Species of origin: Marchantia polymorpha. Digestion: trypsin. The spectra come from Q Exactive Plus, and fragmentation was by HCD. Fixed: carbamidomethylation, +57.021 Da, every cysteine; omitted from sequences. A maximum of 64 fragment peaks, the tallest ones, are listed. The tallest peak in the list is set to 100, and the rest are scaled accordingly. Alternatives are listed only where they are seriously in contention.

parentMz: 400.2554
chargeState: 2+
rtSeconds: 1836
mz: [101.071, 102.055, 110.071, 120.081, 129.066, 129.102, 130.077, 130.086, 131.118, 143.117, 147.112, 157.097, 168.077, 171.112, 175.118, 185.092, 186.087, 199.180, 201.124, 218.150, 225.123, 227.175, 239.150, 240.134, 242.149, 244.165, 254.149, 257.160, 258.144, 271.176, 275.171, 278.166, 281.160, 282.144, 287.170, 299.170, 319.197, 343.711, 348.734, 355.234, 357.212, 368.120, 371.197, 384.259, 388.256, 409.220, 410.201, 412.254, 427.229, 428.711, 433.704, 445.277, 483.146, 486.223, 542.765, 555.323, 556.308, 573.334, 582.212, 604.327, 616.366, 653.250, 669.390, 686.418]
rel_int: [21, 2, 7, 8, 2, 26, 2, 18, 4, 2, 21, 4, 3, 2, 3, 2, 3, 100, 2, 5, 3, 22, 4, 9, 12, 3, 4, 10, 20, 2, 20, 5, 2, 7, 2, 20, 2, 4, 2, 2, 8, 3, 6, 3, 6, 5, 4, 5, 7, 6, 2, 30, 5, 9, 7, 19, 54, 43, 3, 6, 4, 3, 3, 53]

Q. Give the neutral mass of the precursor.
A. 798.496 Da, the result of (m/z minus 1.00728) times 2.

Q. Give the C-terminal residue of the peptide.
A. K, lysine.

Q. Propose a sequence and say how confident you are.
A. ILQGIQK (0.99)

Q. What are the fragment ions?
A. {"a2": 199.180, "y5-NH3": 556.308, "y6": 686.418, "y5": 573.334, "y4": 445.277, "y1-H2O": 129.102, "b2": 227.175, "imm Q": 101.071, "y1": 147.112, "y2-NH3": 258.144, "y2": 275.171, "internal LQG": 299.170, "y1-NH3": 130.086, "internal LQ": 242.149, "y2-H2O": 257.160, "internal QGIQ": 427.229, "y3": 388.256, "b4": 412.254, "y6 2+": 343.711, "a4": 384.259, "internal QG": 186.087, "y6-NH3": 669.390, "internal GI-CO": 143.117, "b3": 355.234, "y5 2+": 287.170, "internal GI": 171.112}

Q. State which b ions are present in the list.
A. b2, b3 and b4.